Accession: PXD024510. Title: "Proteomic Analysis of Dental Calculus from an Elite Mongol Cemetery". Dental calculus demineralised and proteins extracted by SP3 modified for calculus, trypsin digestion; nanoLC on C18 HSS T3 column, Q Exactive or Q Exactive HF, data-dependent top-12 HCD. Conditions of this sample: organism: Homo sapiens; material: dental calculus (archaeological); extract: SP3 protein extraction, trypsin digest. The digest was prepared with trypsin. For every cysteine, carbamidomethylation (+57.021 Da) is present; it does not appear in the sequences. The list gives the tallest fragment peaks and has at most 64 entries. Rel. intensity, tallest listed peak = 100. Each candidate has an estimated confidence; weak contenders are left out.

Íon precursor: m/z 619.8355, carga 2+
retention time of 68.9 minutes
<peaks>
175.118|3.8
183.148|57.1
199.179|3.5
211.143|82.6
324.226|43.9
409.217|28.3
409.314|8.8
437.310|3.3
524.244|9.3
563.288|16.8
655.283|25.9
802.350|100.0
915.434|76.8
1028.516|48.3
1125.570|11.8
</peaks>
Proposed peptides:
* LPLIFMDSFR	0.99
Molecular formula: C59H91N13O14S | Theoretical neutral mass: 1237.6529 Da | Explained intensity: 99% | Cleavages seen: 8 of 9 | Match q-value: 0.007 | Neutral mass: 1237.656 Da
Fragment annotation:
175.118: y1
409.217: y3
524.244: y4
655.283: y5
802.350: y6
915.434: y7
1028.516: y8
1125.570: y9
563.288: y9^2+
211.143: b2
324.226: b3
437.310: b4
183.148: a2
409.314: a4